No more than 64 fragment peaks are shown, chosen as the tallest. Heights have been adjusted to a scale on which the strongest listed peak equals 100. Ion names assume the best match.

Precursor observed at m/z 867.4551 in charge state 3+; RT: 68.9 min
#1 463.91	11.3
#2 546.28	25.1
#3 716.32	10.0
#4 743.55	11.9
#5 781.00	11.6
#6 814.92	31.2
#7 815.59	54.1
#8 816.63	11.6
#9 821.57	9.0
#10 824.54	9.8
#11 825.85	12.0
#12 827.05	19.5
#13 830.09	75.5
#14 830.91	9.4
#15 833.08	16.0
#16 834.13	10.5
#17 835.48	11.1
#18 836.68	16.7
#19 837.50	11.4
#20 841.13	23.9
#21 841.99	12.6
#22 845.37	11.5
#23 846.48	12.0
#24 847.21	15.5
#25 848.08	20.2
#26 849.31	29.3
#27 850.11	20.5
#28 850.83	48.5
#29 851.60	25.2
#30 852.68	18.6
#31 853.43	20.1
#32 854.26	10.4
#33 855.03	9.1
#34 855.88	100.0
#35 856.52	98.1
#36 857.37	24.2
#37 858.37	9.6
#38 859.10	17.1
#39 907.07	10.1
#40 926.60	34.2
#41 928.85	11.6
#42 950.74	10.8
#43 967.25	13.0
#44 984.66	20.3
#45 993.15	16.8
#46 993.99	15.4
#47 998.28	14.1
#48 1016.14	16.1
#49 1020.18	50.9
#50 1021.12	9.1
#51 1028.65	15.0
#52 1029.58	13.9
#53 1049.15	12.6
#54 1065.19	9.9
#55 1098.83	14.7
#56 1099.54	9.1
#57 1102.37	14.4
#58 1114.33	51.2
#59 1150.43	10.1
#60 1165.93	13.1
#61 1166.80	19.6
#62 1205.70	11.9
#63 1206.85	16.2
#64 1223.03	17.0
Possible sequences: unassigned
Neutral mass: 2599.343 Da

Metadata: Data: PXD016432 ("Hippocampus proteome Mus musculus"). Source species: Mus musculus. The digesting enzyme was trypsin. Spectra were recorded on Orbitrap Fusion ETD using CID fragmentation. The fragment scans are low resolution (about ±0.5 m/z).